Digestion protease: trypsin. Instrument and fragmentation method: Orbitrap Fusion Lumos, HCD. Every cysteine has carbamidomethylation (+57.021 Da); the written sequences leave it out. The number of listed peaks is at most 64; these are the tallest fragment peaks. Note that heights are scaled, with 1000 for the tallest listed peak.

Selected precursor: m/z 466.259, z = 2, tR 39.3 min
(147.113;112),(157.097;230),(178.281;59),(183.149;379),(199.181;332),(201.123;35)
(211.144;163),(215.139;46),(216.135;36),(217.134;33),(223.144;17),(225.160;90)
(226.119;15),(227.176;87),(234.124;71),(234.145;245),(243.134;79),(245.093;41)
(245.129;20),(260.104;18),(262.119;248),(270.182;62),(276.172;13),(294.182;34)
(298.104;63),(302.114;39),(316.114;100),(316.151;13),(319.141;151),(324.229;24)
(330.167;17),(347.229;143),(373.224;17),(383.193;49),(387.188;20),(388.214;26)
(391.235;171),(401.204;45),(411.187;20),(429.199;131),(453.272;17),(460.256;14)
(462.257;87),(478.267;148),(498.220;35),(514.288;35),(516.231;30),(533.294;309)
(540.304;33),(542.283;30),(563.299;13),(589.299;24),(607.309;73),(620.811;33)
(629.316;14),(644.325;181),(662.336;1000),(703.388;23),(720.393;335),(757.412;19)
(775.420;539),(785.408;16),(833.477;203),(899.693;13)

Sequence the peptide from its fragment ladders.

The precursor appears at m/z 466.259 with charge 2+; its neutral mass is 930.503 Da.

Starting from water plus a proton (19.018), the y series reads from the C-terminus:
y1 147.113: +128.095 = K
y2 234.145: +87.032 = S
y3 347.229: +113.084 = L/I
y4 462.257: +115.028 = D
y5 533.294: +71.037 = A
y6 662.336: +129.042 = E
y7 775.420: +113.084 = L/I
From the last y ion up to MH+: 156.09 = tentatively R, or G + V, order unknown

In the b series, reading runs from the N-terminus and begins at a proton (1.007):
b 157.097: +156.090 = tentatively R, or G + V, order unknown
b 270.182: +113.085 = L/I
b 785.408: +515.226 = residues left unassigned
Final b -> MH+ less water: 128.09 = K

These steps get as far as [156.090 Da]LEADLSK, leaving the gaps open. Leu and Ile weigh the same, so both are written L.

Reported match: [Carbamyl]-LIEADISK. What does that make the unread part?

[Carbamyl]-L accounts for the 156.090 gap (calc. 156.090).
Whole peptide: calculated 930.502 Da, measured 930.503.

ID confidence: fairly confident, 90%
Ions assigned:
- y1+, 147.113
- b1+, 157.097
- internal-IS, 201.123
- internal-IE-CO, 215.139
- y2-H2O+, 216.135
- y2+, 234.145
- internal-IE, 243.134
- b2+, 270.182
- internal-EAD-H2O, 298.104
- internal-EAD, 316.114
- internal-DIS, 316.151
- y3+, 347.229
- internal-ADIS, 387.188
- y7++, 388.214
- internal-IEAD, 429.199
- y4+, 462.257
- y5+, 533.294
- y6-H2O+, 644.325
- y6+, 662.336
- y7-H2O+, 757.412
- y7+, 775.420
- b7+, 785.408